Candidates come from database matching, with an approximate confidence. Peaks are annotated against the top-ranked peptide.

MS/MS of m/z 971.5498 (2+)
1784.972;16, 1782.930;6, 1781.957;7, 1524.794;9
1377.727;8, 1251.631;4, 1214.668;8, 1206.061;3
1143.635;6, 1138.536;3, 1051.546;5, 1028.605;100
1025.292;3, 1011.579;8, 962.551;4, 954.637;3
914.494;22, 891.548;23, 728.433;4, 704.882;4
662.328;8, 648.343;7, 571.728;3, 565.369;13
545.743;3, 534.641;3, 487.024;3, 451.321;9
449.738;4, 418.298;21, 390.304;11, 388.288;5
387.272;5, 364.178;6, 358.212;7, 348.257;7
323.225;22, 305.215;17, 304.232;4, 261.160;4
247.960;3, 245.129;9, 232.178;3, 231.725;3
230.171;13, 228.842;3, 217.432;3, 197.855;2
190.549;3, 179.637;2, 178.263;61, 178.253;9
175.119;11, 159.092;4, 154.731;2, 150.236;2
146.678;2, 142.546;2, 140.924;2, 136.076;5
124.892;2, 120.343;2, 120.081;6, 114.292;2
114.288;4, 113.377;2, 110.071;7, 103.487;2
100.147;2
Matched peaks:
175.119 → y1
387.272 → y3
891.548 → y7
1028.605 → y8
1143.635 → y9
1214.668 → y10
1377.727 → y11
1524.794 → y12
418.298 → b1
565.369 → b2
728.433 → b3
914.494 → b5
1051.546 → b6
648.343 → b8^2
704.882 → b9^2
1011.579 → y8-NH3
390.304 → a1
962.551 → parent-H2O^2
245.129 → PF internal
261.160 → FI internal
358.212 → PFI internal
110.071 → imm. H
120.081 → imm. F
136.076 → imm. Y
305.215 → intact tag
Best candidate: [TMTpro]-LFYADHPFIFLVR - almost certain
Share of listed intensity explained: 55% | Backbone bonds with an ion: 10 of 12 | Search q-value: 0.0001 | Stretches of unproven order: P7-F8, L11-V12

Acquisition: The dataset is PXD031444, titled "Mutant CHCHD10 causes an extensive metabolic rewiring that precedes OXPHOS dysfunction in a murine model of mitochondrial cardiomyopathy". The sample comes from Mus musculus. Peptides were generated by digestion with trypsin. Instrument = Orbitrap Fusion Lumos; fragmentation = HCD.